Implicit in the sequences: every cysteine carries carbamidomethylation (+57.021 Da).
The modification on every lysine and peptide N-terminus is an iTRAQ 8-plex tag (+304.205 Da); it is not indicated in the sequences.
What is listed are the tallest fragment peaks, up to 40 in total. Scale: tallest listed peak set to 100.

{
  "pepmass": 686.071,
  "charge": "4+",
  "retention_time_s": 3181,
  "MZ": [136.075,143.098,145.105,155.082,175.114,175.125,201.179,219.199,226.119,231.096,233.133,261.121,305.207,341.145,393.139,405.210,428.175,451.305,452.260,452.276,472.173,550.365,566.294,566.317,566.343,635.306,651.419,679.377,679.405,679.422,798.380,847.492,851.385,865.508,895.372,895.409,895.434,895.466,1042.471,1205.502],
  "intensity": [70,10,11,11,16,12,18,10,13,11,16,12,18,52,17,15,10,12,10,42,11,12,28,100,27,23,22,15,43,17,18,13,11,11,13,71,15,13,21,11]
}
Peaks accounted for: y1 at 175.114; y3 at 405.210; y5 at 635.306; y6 at 798.380; y7 at 895.409; y8 at 1042.471; y9 at 1205.502; b1 at 452.276; b2 at 566.317; b3 at 679.405; b5 at 865.508; b5-H2O at 847.492; a3 at 651.419; internal PG at 155.082; internal PGA at 226.119; internal TE at 231.096; internal PY at 261.121; internal PGAD at 341.145; imm Y at 136.075; cleaved tag at 305.207
Top candidate: FNIVSPGADMSIYFPYTETER
Estimated probability: 0.99
Modifications: only the fixed ones
Formula: C118[13C]7H185N28[15N]O38S
Backbone bonds with an ion: 11 of 20
Neutral mass: 2740.255 Da

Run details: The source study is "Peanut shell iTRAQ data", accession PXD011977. Source organism: Arachis hypogaea. Sample details: run type: fraction series; material: shell; extract: high-pH reversed-phase peptide fraction; itraq channels: mixed treatment conditions. Peptides were generated by digestion with trypsin. Data were collected on TripleTOF 5600.